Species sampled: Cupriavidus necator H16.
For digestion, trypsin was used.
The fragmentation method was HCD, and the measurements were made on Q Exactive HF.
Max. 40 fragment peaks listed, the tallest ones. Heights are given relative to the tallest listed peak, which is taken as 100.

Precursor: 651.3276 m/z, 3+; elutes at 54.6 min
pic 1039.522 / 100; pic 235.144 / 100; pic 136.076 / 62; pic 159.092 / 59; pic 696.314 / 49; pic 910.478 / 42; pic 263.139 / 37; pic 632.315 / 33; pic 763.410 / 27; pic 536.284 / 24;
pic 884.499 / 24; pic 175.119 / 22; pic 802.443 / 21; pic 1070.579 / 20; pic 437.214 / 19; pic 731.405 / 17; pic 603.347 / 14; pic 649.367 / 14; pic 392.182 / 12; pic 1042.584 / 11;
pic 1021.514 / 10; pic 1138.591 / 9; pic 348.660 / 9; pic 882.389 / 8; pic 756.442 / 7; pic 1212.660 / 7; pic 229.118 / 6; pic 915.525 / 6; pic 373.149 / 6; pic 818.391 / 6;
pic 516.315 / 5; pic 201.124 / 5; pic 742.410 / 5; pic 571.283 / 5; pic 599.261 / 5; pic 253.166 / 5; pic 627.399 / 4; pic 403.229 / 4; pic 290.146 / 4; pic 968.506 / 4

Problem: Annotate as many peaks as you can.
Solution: y1 at 175.119; y4 at 599.261; y5 at 696.314; y5(2+) at 348.660; y6 at 882.389; b5 at 627.399; b6 at 756.442; b7 at 884.499; b8 at 1070.579; y5-CH4SO at 632.315; y6-CH4SO at 818.391; b2-NH3 at 253.166; a8 at 1042.584; imm(Y) at 136.076; imm(W) at 159.092

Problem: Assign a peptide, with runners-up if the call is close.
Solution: {"LRPLFEQWWPYM[Oxidation]NR": 0.99}